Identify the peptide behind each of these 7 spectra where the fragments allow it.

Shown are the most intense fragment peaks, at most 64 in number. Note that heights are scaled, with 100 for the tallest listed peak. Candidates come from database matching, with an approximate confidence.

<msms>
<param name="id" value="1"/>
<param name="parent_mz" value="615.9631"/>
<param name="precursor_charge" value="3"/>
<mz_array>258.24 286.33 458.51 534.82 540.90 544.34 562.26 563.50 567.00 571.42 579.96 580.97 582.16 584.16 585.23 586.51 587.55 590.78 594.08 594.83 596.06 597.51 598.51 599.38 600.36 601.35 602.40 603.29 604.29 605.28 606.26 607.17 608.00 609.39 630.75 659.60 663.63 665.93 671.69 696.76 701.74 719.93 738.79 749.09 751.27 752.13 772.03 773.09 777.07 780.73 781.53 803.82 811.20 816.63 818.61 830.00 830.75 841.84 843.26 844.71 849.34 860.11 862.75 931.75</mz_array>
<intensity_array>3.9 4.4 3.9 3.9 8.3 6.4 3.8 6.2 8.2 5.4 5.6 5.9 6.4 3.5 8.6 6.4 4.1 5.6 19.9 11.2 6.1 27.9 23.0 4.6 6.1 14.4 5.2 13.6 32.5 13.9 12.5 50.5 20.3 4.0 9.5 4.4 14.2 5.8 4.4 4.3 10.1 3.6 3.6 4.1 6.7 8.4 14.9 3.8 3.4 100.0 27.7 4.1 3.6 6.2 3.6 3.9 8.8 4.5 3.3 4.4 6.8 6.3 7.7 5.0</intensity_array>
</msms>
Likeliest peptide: WVGTAAATGDYPFSHHK isolated at M+1
ID confidence: 98%
Molecular formula: C85H117N23O24
Precursor neutral mass: 1844.867 Da (M+1 peak)
Residues the ladder does not order: G9-H16
Explained peaks:
| m/z | ion |
|---|---|
| 544.34 | y9^2+ |
| 594.83 | y10^2+ |
| 630.75 | y11^2+ |
| 665.93 | y12^2+ |
| 701.74 | y13^2+ |
| 752.13 | y14^2+ |
| 780.73 | y15^2+ |
| 830.00 | y16^2+ |
| 567.00 | b16^3+ |

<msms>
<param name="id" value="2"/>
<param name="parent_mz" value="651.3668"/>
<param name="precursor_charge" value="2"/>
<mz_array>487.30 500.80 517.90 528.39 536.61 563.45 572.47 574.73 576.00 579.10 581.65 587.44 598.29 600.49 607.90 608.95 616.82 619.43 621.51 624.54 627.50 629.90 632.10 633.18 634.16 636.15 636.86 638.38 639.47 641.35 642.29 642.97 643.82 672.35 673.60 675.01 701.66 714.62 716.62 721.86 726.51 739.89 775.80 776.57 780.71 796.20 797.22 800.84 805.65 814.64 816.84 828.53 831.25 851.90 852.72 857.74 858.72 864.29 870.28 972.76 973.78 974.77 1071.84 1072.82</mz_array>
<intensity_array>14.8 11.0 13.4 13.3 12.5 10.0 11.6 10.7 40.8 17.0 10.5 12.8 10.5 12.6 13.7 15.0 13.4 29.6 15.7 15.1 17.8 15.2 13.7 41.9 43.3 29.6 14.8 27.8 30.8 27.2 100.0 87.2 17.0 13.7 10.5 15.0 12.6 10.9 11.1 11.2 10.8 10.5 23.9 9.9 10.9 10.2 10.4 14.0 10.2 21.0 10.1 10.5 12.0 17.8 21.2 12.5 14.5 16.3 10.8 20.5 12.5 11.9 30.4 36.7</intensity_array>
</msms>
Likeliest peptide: TQVDGSILNVVR isolated at M+1
ID confidence: 95%
Molecular formula: C55H97N17O19
Precursor neutral mass: 1300.719 Da (M+1 peak)
Residues the ladder does not order: T1-Q2, S6-I7, N9-R12
Explained peaks:
| m/z | ion |
|---|---|
| 600.49 | y5 |
| 800.84 | y7 |
| 857.74 | y8 |
| 972.76 | y9 |
| 1071.84 | y10 |
| 814.64 | b8 |
| 642.29 | p-H2O^2+ |
| 973.78 | y9 13C |

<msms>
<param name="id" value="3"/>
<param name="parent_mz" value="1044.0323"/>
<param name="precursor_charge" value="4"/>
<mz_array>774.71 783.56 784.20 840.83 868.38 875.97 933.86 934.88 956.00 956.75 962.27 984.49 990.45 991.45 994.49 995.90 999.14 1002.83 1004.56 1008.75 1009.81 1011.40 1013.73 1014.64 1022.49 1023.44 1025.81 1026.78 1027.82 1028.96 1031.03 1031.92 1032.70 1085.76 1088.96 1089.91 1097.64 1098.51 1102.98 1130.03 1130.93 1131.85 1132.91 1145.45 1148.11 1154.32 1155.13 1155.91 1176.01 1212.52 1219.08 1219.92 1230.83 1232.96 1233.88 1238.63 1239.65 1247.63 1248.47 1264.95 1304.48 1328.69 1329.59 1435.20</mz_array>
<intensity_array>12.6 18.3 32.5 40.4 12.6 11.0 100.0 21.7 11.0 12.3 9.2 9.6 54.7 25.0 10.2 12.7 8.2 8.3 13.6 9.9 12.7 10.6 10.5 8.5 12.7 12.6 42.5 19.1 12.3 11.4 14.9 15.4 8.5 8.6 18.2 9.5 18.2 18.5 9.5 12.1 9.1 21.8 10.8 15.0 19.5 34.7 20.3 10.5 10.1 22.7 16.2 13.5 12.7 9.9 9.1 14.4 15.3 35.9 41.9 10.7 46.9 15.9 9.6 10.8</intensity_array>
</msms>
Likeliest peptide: RPASNMDPYVVTSM[Oxidation]IAETTILWN[Deamidated]PPTETENVVKPINK
ID confidence: 20%
Other possibilities: RPASNMDPYVVTSM[Oxidation]IAETTILWNPPTETENVVKPIN[Deamidated]K (20%); RPASNMDPYVVTSM[Oxidation]IAETTILWNPPTETEN[Deamidated]VVKPINK (15%); RPASNMDPYVVTSM[Oxidation]IAETTILWNPPTETENVVKPINK isolated at M+1 (15%)
Precursor neutral mass: 4172.100 Da
Explained peaks (first sequence):
| m/z | ion |
|---|---|
| 1148.11 | y20^2+ |
| 1248.47 | y22^2+ |
| 990.45 | b18^2+ |
| 1154.32 | b21^2+ |
| 783.56 | b14^2+ or y14^2+ |
| 1097.64 | b20^2+ or y19^2+ |
| 1212.52 | b11-H2O or y21^2+ |
| 1304.48 | b23^2+ or y23^2+ |

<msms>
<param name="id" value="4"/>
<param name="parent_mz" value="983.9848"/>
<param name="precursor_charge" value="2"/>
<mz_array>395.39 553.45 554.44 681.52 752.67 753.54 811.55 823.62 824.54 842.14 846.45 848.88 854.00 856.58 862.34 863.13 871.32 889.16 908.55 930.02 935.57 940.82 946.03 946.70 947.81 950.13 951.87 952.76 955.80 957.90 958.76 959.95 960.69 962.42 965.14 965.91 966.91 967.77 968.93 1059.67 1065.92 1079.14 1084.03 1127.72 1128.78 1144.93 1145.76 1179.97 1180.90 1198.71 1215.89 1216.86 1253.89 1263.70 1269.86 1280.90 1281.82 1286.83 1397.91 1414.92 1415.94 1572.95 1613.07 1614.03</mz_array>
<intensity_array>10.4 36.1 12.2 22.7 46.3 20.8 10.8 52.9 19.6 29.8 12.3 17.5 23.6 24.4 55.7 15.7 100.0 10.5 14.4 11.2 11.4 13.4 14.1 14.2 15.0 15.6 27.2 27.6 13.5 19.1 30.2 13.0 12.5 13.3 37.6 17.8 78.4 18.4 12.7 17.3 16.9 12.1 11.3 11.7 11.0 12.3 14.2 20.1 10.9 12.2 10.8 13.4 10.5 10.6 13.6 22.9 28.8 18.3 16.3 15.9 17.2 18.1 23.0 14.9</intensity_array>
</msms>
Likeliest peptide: IIQNW[Dioxidation]TNNQAAQSAFTK
ID confidence: 85%
Molecular formula: C85H131N25O29
Precursor neutral mass: 1965.955 Da
Residues the ladder does not order: N4-W5, S13-A14, F15-K17
Explained peaks:
| m/z | ion |
|---|---|
| 395.39 | y3 |
| 553.45 | y5 |
| 681.52 | y6 |
| 752.67 | y7 |
| 823.62 | y8 |
| 951.87 | y9 |
| 1065.92 | y10 |
| 1179.97 | y11 |
| 1280.90 | y12 |
| 1613.07 | y14 |
| 871.32 | y15^2+ |
| 1144.93 | b9 |
| 1215.89 | b10 |
| 1286.83 | b11 |
| 1414.92 | b12 |
| 1572.95 | b14 |
| 862.34 | y15-H2O^2+ |
| 1127.72 | b9-NH3 |
| 1198.71 | b10-NH3 |
| 1269.86 | b11-NH3 |
| 1397.91 | b12-NH3 |
| 554.44 | y5 13C |
| 753.54 | y7 13C |
| 824.54 | y8 13C |
| 1180.90 | y11 13C |
| 1415.94 | b12 13C |
| 1614.03 | y14 13C |

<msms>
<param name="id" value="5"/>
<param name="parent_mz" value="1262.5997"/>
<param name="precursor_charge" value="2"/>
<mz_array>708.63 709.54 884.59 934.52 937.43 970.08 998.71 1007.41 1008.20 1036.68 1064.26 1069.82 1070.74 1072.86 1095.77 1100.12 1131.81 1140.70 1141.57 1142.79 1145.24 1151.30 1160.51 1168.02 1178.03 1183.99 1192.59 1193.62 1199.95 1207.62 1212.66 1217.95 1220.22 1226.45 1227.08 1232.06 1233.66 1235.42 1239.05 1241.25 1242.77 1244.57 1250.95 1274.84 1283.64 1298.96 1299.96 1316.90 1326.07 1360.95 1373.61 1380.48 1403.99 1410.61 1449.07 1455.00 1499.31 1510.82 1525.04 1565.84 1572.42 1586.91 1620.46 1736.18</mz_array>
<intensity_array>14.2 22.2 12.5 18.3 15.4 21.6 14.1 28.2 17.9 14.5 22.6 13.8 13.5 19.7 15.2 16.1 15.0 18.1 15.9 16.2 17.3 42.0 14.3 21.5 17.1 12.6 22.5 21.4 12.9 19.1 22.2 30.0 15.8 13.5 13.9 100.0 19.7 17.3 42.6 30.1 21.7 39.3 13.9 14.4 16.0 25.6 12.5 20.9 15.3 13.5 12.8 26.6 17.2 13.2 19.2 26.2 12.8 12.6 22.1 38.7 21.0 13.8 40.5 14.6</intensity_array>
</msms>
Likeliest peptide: DPADIPW[Dioxidation]GDAGVDFVVEASGVFTK
ID confidence: 35%
Precursor neutral mass: 2523.185 Da
Explained peaks:
| m/z | ion |
|---|---|
| 709.54 | y7 |
| 1036.68 | y10 |
| 1183.99 | y11 |
| 1298.96 | y12 |
| 1455.00 | y14 |
| 1007.41 | y19^2+ |
| 884.59 | b8 |
| 1299.96 | y12 13C |

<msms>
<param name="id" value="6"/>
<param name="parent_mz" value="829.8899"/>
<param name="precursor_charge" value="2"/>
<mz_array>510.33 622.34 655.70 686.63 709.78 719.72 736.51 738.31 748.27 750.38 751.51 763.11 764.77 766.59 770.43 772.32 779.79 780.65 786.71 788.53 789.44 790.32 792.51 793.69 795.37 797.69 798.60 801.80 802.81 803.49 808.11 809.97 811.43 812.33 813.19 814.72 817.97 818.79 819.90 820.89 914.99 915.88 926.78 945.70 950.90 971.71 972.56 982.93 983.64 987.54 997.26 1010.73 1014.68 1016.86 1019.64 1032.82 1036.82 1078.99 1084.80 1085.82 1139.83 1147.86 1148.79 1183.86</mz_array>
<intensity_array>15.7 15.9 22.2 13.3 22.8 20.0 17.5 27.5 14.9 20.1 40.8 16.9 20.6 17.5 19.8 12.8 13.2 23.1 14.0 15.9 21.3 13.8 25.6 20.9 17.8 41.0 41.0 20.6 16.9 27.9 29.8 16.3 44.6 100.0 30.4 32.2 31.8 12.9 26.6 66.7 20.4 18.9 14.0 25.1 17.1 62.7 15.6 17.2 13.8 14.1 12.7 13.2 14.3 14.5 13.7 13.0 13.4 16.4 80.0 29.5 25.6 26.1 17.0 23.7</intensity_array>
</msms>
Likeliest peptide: no reliable match
Precursor neutral mass: 1657.765 Da

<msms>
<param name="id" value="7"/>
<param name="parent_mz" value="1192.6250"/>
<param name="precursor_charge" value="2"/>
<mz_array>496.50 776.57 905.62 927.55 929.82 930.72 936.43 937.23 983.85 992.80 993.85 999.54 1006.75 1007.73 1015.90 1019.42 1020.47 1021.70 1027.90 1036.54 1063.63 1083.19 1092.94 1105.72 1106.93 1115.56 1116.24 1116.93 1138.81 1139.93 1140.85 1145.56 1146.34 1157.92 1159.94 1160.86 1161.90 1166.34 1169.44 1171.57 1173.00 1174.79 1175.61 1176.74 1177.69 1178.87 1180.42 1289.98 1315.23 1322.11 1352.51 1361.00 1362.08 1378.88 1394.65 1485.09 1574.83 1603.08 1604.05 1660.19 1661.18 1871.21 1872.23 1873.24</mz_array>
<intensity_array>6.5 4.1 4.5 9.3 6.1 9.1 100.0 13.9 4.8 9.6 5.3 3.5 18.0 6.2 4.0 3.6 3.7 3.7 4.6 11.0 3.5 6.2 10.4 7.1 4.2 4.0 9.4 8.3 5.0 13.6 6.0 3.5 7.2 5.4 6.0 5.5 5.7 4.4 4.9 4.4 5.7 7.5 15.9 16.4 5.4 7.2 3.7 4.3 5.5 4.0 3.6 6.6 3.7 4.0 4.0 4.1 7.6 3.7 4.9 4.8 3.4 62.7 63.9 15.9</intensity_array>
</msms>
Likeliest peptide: TVISIPNGPSELAVTEAAW[Dioxidation]GLAR
ID confidence: 80%
Precursor neutral mass: 2383.235 Da
Explained peaks:
| m/z | ion |
|---|---|
| 776.57 | y7 |
| 905.62 | y8 |
| 1006.75 | y9 |
| 1105.72 | y10 |
| 1176.74 | y11 |
| 1289.98 | y12 |
| 1603.08 | y15 |
| 1660.19 | y16 |
| 1871.21 | y18 |
| 936.43 | y18^2+ |
| 992.80 | y19^2+ |
| 1092.94 | y21^2+ |
| 1378.88 | b14 |
| 496.50 | b5-H2O |
| 1361.00 | b14-H2O |
| 1007.73 | y9 13C |
| 1177.69 | y11 13C |
| 1362.08 | b14-H2O 13C |
| 1661.18 | y16 13C |
| 1872.23 | y18 13C |

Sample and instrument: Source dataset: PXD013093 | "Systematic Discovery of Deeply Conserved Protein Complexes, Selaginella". The origin of the sample is Selaginella moellendorffii. Native extract in Tris/NaCl/NP40 buffer; SEC or triple-column ion exchange (PolyWax, PolyWax, PolyCAT) HPLC fractionation; SP3 or ultrafiltration buffer exchange, reduction/alkylation, trypsin digest, C18 desalting; 75 min data-dependent LC-MS/MS on Orbitrap Fusion/Lumos. Digested with trypsin. The data come from Orbitrap Fusion Lumos. Fragment tolerance: 0.5 m/z.